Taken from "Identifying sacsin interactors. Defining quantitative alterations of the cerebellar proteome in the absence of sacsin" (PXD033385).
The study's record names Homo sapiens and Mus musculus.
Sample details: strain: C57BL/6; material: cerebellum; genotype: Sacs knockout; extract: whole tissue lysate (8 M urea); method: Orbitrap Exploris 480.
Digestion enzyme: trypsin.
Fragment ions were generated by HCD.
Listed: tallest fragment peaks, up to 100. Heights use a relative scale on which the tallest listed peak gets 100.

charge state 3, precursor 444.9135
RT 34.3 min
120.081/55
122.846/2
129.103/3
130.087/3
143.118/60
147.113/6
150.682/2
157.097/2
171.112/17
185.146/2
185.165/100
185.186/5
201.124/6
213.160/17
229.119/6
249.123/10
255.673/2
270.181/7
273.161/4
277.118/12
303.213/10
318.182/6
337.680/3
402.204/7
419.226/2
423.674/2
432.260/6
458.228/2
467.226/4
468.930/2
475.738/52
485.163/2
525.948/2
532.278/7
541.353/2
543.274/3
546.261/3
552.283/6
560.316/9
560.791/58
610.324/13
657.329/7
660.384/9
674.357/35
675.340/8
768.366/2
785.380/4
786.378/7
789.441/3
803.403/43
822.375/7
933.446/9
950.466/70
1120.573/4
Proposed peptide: LVGIFENQERK
Match probability: 0.99
Other possibilities: nothing close
Mods: none; Theoretical neutral mass: 1331.7197 Da; Precursor mass error: -0.8 ppm; Order not shown by the fragments: none
Peak identities:
immonium F	120.081
y(1)-H2O	129.103
y(1)-NH3	130.087
internal GI-CO	143.118
y(1)	147.113
internal VG	157.097
internal GI	171.112
a(2)	185.165
b(2)	213.160
internal FE-CO	249.123
b(3)	270.181
internal FE	277.118
y(2)	303.213
internal GIF	318.182
y(5)++	337.680
y(6)++	402.204
y(3)	432.260
y(7)-NH3++	467.226
y(7)++	475.738
y(8)++	532.278
y(9)-NH3++	552.283
y(4)	560.316
y(9)++	560.791
y(10)++	610.324
y(5)-NH3	657.329
y(5)	674.357
y(6)-H2O	785.380
y(6)-NH3	786.378
y(6)	803.403
y(7)-NH3	933.446
y(7)	950.466
y(9)	1120.573